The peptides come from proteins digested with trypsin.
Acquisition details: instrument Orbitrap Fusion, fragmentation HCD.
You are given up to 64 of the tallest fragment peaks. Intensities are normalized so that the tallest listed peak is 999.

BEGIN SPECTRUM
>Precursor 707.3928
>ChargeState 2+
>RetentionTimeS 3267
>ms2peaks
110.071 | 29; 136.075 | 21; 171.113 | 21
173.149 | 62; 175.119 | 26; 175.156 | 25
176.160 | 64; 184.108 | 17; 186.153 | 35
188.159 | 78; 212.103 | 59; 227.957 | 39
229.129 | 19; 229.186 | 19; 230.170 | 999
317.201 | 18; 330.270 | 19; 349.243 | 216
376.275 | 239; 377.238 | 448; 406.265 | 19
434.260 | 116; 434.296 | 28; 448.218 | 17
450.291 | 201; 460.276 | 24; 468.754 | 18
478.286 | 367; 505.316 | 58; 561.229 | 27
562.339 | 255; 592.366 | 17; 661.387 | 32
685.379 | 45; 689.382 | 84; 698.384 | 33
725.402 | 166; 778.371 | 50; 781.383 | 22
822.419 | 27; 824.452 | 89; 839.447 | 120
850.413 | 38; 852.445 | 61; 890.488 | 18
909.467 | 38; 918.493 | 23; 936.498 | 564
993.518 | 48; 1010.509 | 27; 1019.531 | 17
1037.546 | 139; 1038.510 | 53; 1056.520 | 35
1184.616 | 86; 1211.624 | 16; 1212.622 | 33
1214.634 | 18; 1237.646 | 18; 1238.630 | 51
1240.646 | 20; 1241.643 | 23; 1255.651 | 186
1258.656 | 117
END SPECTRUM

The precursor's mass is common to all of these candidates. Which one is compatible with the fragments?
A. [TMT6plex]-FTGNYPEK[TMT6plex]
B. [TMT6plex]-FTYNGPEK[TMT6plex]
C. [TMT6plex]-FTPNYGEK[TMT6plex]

Best fit: C
Totals of matched b and y ions: 9 for A, 9 for B and 14 for C.

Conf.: 0.99
Peak identities:
230.170	tag ion
936.498	y6
377.238	b1
478.286	b2
562.339	y3
376.275	y1
349.243	a1
450.291	a2
725.402	y4
1037.546	y7
839.447	y5
824.452	a5
689.382	b4
852.445	b5
212.103	PN internal
505.316	y2
1038.510	b7
909.467	b6
698.384	precursor-18(2+)
661.387	a4
822.419	y5-17
1010.509	a7
561.229	PNYGE internal
460.276	b2-18
918.493	y6-18
136.075	Y immonium
468.754	y6(2+)
1019.531	y7-18
184.108	PN-28 internal